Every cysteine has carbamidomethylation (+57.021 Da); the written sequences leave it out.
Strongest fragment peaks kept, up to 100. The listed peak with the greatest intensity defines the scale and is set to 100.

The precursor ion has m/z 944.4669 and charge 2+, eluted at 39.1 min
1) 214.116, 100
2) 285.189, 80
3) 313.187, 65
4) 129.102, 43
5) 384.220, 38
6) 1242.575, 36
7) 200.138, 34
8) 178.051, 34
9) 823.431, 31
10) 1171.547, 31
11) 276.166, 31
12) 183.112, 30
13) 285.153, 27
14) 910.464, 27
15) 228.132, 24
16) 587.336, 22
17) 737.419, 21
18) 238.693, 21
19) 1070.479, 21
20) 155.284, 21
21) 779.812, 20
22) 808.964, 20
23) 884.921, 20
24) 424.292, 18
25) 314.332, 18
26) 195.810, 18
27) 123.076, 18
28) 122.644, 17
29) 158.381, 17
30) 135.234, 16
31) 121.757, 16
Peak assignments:
- y2 +TR, 276.166
- y7, 823.431
- y8 +S, 910.464
- y9 +C, 1070.479
- y10 +T, 1171.547
- y11 +A, 1242.575
- b3 +VGG, 214.116
- b4 +V, 313.187
- a2, 129.102
- a4, 285.189
Ranked matches:
1) VGGVVAYATCSPHLAETR (confidence 90%)
Modified residues: only the fixed ones
Formula: C81H130N24O26S
Mass error: -6.2 ppm
Backbone bonds with an ion: 8 of 17
From protein: Conserved hypothetical Sun-family protein SCL6.29c (SCO1472, Q9L0Y7)
Position in protein: 403-420
Measured neutral mass: 1886.919 Da
Order taken from the database: V1-G3, V5-Y7, P12-E16, T17-R18

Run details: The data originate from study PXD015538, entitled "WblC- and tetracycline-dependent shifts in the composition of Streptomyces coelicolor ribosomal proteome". Taxonomy: Streptomyces coelicolor A3(2). The sample: strain: A3(2); material: 70S ribosome fraction; genotype: wild type; treatment: untreated. Enzyme used for proteolysis: trypsin. Instrument and fragmentation method: Q Exactive, HCD.